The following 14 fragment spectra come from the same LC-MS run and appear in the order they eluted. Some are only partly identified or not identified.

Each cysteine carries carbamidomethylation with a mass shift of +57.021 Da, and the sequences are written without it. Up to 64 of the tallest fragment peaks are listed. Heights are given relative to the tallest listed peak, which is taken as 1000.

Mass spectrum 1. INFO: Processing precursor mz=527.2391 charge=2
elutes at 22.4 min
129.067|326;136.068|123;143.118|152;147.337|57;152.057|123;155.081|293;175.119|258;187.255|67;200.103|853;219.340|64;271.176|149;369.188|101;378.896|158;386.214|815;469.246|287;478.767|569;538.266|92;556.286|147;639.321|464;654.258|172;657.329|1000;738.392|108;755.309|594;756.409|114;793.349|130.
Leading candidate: AGAVTST(ph)PNR
Confidence in the match: fairly confident, 85%
Alternative assignments: AGAVTS(ph)TPNR [doubtful, 10%]
The site of the modification is ambiguous.
Fragment assignments (top candidate):
129.067|326 b2;136.068|123 ?;143.118|152 ?;147.337|57 ?;152.057|123 ?;155.081|293 ?;175.119|258 y1;187.255|67 ?;200.103|853 b3;219.340|64 ?;271.176|149 ?;369.188|101 y3-NH3;378.896|158 ?;386.214|815 y3;469.246|287 ?;478.767|569 ?;538.266|92 ?;556.286|147 y5-H3PO4;639.321|464 ?;654.258|172 y5;657.329|1000 y6-H3PO4;738.392|108 ?;755.309|594 y6;756.409|114 ?;793.349|130 ?.

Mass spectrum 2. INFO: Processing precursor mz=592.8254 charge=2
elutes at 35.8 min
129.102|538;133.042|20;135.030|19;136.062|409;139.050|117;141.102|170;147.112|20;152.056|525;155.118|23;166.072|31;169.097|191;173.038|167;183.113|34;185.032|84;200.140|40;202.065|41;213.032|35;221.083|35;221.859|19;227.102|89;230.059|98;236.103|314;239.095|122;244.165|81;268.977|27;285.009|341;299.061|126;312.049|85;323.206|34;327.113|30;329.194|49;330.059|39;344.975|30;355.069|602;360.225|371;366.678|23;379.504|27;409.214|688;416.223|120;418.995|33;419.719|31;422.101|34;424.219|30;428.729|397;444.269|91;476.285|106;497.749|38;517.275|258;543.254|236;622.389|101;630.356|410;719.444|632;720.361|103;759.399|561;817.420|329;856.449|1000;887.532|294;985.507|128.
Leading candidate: KAPAPPVLS(ph)PK
Confidence in the match: confident, 99%
Fragment assignments:
129.102|538 y1-H2O;133.042|20 ?;135.030|19 ?;136.062|409 ?;139.050|117 ?;141.102|170 ?;147.112|20 y1;152.056|525 ?;155.118|23 ?;166.072|31 ?;169.097|191 ?;173.038|167 ?;183.113|34 b2-NH3;185.032|84 ?;200.140|40 b2;202.065|41 ?;213.032|35 ?;221.083|35 ?;221.859|19 ?;227.102|89 ?;230.059|98 ?;236.103|314 ?;239.095|122 ?;244.165|81 y2;268.977|27 ?;285.009|341 ?;299.061|126 ?;312.049|85 ?;323.206|34 ?;327.113|30 ?;329.194|49 ?;330.059|39 ?;344.975|30 ?;355.069|602 ?;360.225|371 y7-H3PO4++;366.678|23 ?;379.504|27 ?;409.214|688 y7++;416.223|120 ?;418.995|33 ?;419.719|31 ?;422.101|34 ?;424.219|30 ?;428.729|397 ?;444.269|91 y9-H3PO4++;476.285|106 ?;497.749|38 ?;517.275|258 ?;543.254|236 ?;622.389|101 y6-H3PO4;630.356|410 ?;719.444|632 y7-H3PO4;720.361|103 y6;759.399|561 ?;817.420|329 y7;856.449|1000 ?;887.532|294 y9-H3PO4;985.507|128 y9.

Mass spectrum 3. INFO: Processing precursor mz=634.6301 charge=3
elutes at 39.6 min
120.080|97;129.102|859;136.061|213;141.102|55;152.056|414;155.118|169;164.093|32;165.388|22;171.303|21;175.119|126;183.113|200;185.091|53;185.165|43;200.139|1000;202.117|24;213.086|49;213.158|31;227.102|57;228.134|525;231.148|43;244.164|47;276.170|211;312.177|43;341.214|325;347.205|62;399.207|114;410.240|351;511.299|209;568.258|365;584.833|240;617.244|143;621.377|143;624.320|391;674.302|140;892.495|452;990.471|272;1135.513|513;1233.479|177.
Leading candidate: NILVQTPESES(ph)PQSHR
Confidence in the match: leaning, 75%
Alternative assignments: NILVQTPES(ph)ESPQSHR [doubtful, 15%]
The site of the modification is ambiguous.
Fragment assignments (top candidate):
120.080|97 ?;129.102|859 ?;136.061|213 ?;141.102|55 ?;152.056|414 ?;155.118|169 ?;164.093|32 ?;165.388|22 ?;171.303|21 ?;175.119|126 y1;183.113|200 ?;185.091|53 ?;185.165|43 LV-CO internal;200.139|1000 a2;202.117|24 ?;213.086|49 ?;213.158|31 LV internal;227.102|57 PE internal;228.134|525 b2;231.148|43 ?;244.164|47 ?;276.170|211 ?;312.177|43 y2;341.214|325 b3;347.205|62 ?;399.207|114 y3;410.240|351 ?;511.299|209 ?;568.258|365 y10-H3PO4++;584.833|240 ?;617.244|143 y10++;621.377|143 ?;624.320|391 y5;674.302|140 ?;892.495|452 ?;990.471|272 ?;1135.513|513 y10-H3PO4;1233.479|177 y10.

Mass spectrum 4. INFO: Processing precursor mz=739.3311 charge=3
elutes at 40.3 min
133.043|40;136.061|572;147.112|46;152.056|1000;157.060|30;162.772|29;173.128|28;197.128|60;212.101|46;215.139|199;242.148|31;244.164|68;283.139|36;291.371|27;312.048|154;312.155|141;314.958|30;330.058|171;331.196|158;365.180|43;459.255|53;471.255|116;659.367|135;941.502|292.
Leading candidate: QISSSSTGCLSS(ph)PNATVQSPK
Confidence in the match: doubtful, 35%
Alternative assignments: QISSSSTGCLS(ph)SPNATVQSPK [doubtful, 10%]; QISSSS(ph)TGCLSSPNATVQSPK [doubtful, 10%]; QISSS(ph)STGCLSSPNATVQSPK [doubtful, 10%]
The site of the modification is ambiguous.
Fragment assignments (top candidate):
133.043|40 Imm-C(cam);136.061|572 ?;147.112|46 y1;152.056|1000 ?;157.060|30 ?;162.772|29 ?;173.128|28 ?;197.128|60 ?;212.101|46 ?;215.139|199 ?;242.148|31 b2;244.164|68 y2;283.139|36 PNA internal;291.371|27 ?;312.048|154 ?;312.155|141 b3-NH3;314.958|30 ?;330.058|171 ?;331.196|158 y3;365.180|43 ?;459.255|53 y4;471.255|116 y9++;659.367|135 y6;941.502|292 y9.

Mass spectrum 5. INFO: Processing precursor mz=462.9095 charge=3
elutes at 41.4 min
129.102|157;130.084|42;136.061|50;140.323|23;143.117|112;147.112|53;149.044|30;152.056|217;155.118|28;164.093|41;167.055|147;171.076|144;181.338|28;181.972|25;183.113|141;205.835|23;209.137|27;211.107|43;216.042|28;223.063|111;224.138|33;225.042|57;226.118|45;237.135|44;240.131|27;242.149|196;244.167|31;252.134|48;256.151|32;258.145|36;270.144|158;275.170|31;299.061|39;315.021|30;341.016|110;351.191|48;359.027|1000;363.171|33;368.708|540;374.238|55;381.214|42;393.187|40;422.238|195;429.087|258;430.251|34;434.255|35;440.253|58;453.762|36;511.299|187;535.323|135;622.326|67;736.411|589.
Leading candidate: ST(ph)VLGLPQHVQK
Confidence in the match: tentative, 55%
Alternative assignments: S(ph)TVLGLPQHVQK [tentative, 40%]
The site of the modification is ambiguous.
Fragment assignments (top candidate):
129.102|157 y1-H2O;130.084|42 y1-NH3;136.061|50 ?;140.323|23 ?;143.117|112 ?;147.112|53 y1;149.044|30 ?;152.056|217 ?;155.118|28 ?;164.093|41 ?;167.055|147 ?;171.076|144 b2-H3PO4;181.338|28 ?;181.972|25 ?;183.113|141 ?;205.835|23 ?;209.137|27 ?;211.107|43 ?;216.042|28 ?;223.063|111 ?;224.138|33 ?;225.042|57 ?;226.118|45 ?;237.135|44 ?;240.131|27 ?;242.149|196 ?;244.167|31 ?;252.134|48 ?;256.151|32 y4++;258.145|36 y2-NH3;270.144|158 b3-H3PO4;275.170|31 y2;299.061|39 ?;315.021|30 ?;341.016|110 ?;351.191|48 ?;359.027|1000 ?;363.171|33 ?;368.708|540 y6++;374.238|55 y3;381.214|42 ?;393.187|40 ?;422.238|195 ?;429.087|258 ?;430.251|34 precursor-H3PO4+++;434.255|35 ?;440.253|58 b5-H3PO4;453.762|36 y8++;511.299|187 y4;535.323|135 ?;622.326|67 y5-NH3;736.411|589 y6.

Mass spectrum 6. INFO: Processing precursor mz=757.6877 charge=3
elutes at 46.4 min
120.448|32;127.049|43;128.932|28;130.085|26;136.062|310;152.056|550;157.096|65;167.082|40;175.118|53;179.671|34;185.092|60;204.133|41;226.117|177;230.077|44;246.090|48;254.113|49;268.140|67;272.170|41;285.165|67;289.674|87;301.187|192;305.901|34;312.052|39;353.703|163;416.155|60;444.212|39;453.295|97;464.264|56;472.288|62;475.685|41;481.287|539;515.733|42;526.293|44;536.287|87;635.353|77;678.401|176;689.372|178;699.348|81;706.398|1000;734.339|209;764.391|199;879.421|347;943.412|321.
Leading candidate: QRPVPQPSSAS(ph)LDEYTLM(ox)R
Confidence in the match: tentative, 40%
Alternative assignments: QRPVPQPSS(ph)ASLDEYTLM(ox)R [doubtful, 30%]; QRPVPQPS(ph)SASLDEYTLM(ox)R [doubtful, 20%]
The site of the modification is ambiguous.
Fragment assignments (top candidate):
120.448|32 ?;127.049|43 ?;128.932|28 ?;130.085|26 ?;136.062|310 ?;152.056|550 ?;157.096|65 PS-CO internal;167.082|40 PS-H2O internal;175.118|53 y1;179.671|34 ?;185.092|60 PS internal;204.133|41 ?;226.117|177 PQ internal;230.077|44 ?;246.090|48 ?;254.113|49 ?;268.140|67 b2-NH3;272.170|41 ?;285.165|67 b2;289.674|87 b5++;301.187|192 ?;305.901|34 ?;312.052|39 ?;353.703|163 b6++;416.155|60 ?;444.212|39 ?;453.295|97 a4;464.264|56 b4-NH3;472.288|62 y4-CH4SO;475.685|41 ?;481.287|539 b4;515.733|42 ?;526.293|44 ?;536.287|87 y4;635.353|77 y5-CH4SO;678.401|176 a6;689.372|178 b6-NH3;699.348|81 y5;706.398|1000 b6;734.339|209 y13-H3PO4++;764.391|199 y6-CH4SO;879.421|347 y7-CH4SO;943.412|321 y7.

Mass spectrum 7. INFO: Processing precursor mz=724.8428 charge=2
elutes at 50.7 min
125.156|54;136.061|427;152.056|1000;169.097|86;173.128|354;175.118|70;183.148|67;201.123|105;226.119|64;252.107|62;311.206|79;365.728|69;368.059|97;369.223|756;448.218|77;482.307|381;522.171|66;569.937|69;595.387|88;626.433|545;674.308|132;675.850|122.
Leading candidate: APGLGVLS(ph)PSGEER
Confidence in the match: fairly confident, 90%
Fragment assignments:
125.156|54 ?;136.061|427 ?;152.056|1000 ?;169.097|86 b2;173.128|354 ?;175.118|70 y1;183.148|67 ?;201.123|105 ?;226.119|64 b3;252.107|62 ?;311.206|79 ?;365.728|69 ?;368.059|97 ?;369.223|756 ?;448.218|77 ?;482.307|381 ?;522.171|66 ?;569.937|69 ?;595.387|88 ?;626.433|545 ?;674.308|132 y6;675.850|122 precursor-H3PO4++.

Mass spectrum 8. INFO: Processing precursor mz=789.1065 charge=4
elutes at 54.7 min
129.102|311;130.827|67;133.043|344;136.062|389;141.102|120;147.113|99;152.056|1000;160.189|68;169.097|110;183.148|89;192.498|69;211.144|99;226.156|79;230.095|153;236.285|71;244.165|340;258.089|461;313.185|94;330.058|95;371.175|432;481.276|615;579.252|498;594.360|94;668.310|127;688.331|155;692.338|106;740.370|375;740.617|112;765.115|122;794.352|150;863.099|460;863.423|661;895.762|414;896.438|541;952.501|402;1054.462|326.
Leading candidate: LPCPAEGEAELELRVS(ph)EDEEKLPAS(ph)PK
Confidence in the match: fairly confident, 90%
Fragment assignments:
129.102|311 y1-H2O;130.827|67 ?;133.043|344 Imm-C(cam);136.062|389 ?;141.102|120 ?;147.113|99 y1;152.056|1000 ?;160.189|68 ?;169.097|110 ?;183.148|89 a2;192.498|69 ?;211.144|99 b2;226.156|79 y2-H2O;230.095|153 ?;236.285|71 ?;244.165|340 y2;258.089|461 ?;313.185|94 y3-H3PO4;330.058|95 ?;371.175|432 b3;481.276|615 y5-H3PO4;579.252|498 y5;594.360|94 y6-H3PO4;668.310|127 b6;688.331|155 ?;692.338|106 y6;740.370|375 ?;740.617|112 ?;765.115|122 ?;794.352|150 ?;863.099|460 ?;863.423|661 ?;895.762|414 ?;896.438|541 ?;952.501|402 ?;1054.462|326 b10.

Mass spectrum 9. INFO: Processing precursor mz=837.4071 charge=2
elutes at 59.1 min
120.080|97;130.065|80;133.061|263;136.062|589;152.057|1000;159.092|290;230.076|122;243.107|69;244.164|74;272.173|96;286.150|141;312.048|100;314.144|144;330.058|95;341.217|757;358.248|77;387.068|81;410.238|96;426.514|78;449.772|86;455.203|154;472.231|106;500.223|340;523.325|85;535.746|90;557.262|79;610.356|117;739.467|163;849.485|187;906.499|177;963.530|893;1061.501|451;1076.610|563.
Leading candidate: GGAGAWLGGPAASLS(ph)PPK
Confidence in the match: fairly confident, 95%
Fragment assignments:
120.080|97 ?;130.065|80 ?;133.061|263 ?;136.062|589 ?;152.057|1000 ?;159.092|290 Imm-W;230.076|122 ?;243.107|69 b4;244.164|74 y2;272.173|96 ?;286.150|141 a5;312.048|100 ?;314.144|144 b5;330.058|95 ?;341.217|757 y3;358.248|77 ?;387.068|81 ?;410.238|96 y4-H3PO4;426.514|78 ?;449.772|86 ?;455.203|154 ?;472.231|106 a6;500.223|340 b6;523.325|85 y5-H3PO4;535.746|90 ?;557.262|79 ?;610.356|117 y6-H3PO4;739.467|163 ?;849.485|187 y9-H3PO4;906.499|177 y10-H3PO4;963.530|893 y11-H3PO4;1061.501|451 y11;1076.610|563 y12-H3PO4.

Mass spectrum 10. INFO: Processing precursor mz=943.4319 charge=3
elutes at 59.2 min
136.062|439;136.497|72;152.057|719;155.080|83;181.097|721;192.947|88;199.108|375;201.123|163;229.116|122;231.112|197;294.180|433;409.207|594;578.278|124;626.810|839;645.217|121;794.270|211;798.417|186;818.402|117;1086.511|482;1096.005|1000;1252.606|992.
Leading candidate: DLPTIPGVTS(ph)PSSDEPPMEASQSHLR
Confidence in the match: doubtful, 35%
Alternative assignments: DLPTIPGVTSPS(ph)SDEPPMEASQSHLR [doubtful, 10%]; DLPTIPGVTSPSS(ph)DEPPMEASQSHLR [doubtful, 10%]; DLPTIPGVT(ph)SPSSDEPPMEASQSHLR [doubtful, 5%]
The site of the modification is ambiguous.
Fragment assignments (top candidate):
136.062|439 ?;136.497|72 ?;152.057|719 ?;155.080|83 PG internal;181.097|721 PT-H2O internal;192.947|88 ?;199.108|375 PT internal;201.123|163 a2;229.116|122 b2;231.112|197 ?;294.180|433 ?;409.207|594 b4-H2O;578.278|124 y10++;626.810|839 y11++;645.217|121 ?;794.270|211 ?;798.417|186 y7;818.402|117 ?;1086.511|482 ?;1096.005|1000 y21-H3PO4++;1252.606|992 y11.

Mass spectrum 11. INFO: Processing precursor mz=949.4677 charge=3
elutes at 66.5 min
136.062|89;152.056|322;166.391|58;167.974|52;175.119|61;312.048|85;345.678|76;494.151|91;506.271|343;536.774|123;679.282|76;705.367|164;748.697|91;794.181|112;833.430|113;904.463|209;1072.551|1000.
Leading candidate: SPGSIFQPQLADVS(ph)PGLPAAQAQPSFR
Confidence in the match: doubtful, 30%
Alternative assignments: S(ph)PGSIFQPQLADVSPGLPAAQAQPSFR [doubtful, 25%]; SPGS(ph)IFQPQLADVSPGLPAAQAQPSFR [doubtful, 5%]
The site of the modification is ambiguous.
Fragment assignments (top candidate):
136.062|89 ?;152.056|322 ?;166.391|58 ?;167.974|52 ?;175.119|61 y1;312.048|85 ?;345.678|76 ?;494.151|91 ?;506.271|343 y4;536.774|123 y10++;679.282|76 ?;705.367|164 y6;748.697|91 ?;794.181|112 ?;833.430|113 y7;904.463|209 y8;1072.551|1000 y10.

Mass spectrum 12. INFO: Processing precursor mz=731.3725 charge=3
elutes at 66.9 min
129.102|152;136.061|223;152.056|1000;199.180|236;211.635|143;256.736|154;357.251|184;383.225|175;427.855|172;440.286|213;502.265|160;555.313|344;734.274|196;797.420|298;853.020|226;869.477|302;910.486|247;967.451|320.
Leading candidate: ILQEAQNLMALTNVDT(ph)PLK
Confidence in the match: fairly confident, 85%
Fragment assignments:
129.102|152 y1-H2O;136.061|223 ?;152.056|1000 ?;199.180|236 a2;211.635|143 ?;256.736|154 ?;357.251|184 y3;383.225|175 ?;427.855|172 ?;440.286|213 y4-H3PO4;502.265|160 ?;555.313|344 b5;734.274|196 ?;797.420|298 b7;853.020|226 ?;869.477|302 y8-H3PO4;910.486|247 b8;967.451|320 y8.

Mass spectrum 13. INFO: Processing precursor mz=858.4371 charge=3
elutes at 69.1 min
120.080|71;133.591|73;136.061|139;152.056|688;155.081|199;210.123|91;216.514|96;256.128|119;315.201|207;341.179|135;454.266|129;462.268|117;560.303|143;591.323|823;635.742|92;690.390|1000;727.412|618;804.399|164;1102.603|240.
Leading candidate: (ac)-AQVLHVPAPFPGTPGPAS(ph)PPAFPAK
Confidence in the match: leaning, 75%
Alternative assignments: (ac)-AQVLHVPAPFPGT(ph)PGPASPPAFPAK [doubtful, 15%]
The site of the modification is ambiguous.
Fragment assignments (top candidate):
120.080|71 Imm-F;133.591|73 ?;136.061|139 ?;152.056|688 ?;155.081|199 PG internal;210.123|91 ?;216.514|96 ?;256.128|119 PGT internal;315.201|207 y3;341.179|135 b3;454.266|129 b4;462.268|117 y4;560.303|143 ?;591.323|823 b5;635.742|92 ?;690.390|1000 b6;727.412|618 y7;804.399|164 ?;1102.603|240 b10.

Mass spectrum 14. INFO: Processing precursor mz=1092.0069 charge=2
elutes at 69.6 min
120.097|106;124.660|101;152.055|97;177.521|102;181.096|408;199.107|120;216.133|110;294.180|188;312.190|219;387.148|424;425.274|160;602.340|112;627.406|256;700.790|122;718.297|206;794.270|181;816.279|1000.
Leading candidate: KSS(ph)SSSGDPSSDPLGSPTLLAL
Confidence in the match: doubtful, 15%
Alternative assignments: KSSS(ph)SSGDPSSDPLGSPTLLAL [doubtful, 15%]; KSSSSS(ph)GDPSSDPLGSPTLLAL [doubtful, 10%]; KSSSS(ph)SGDPSSDPLGSPTLLAL [doubtful, 10%]
The site of the modification is ambiguous.
Fragment assignments (top candidate):
120.097|106 ?;124.660|101 ?;152.055|97 ?;177.521|102 ?;181.096|408 ?;199.107|120 b2-NH3;216.133|110 b2;294.180|188 PTL-H2O internal;312.190|219 PTL internal;387.148|424 ?;425.274|160 PTLL internal;602.340|112 ?;627.406|256 y6;700.790|122 ?;718.297|206 b8-H3PO4;794.270|181 ?;816.279|1000 b8.

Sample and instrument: The sample under study is from Homo sapiens. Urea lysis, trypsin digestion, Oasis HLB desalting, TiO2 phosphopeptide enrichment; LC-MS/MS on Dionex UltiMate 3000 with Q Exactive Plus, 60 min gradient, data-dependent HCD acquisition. Conditions of this sample: material: cancer cell line. Digestion was done with trypsin. Instrument for these spectra: Q Exactive Plus.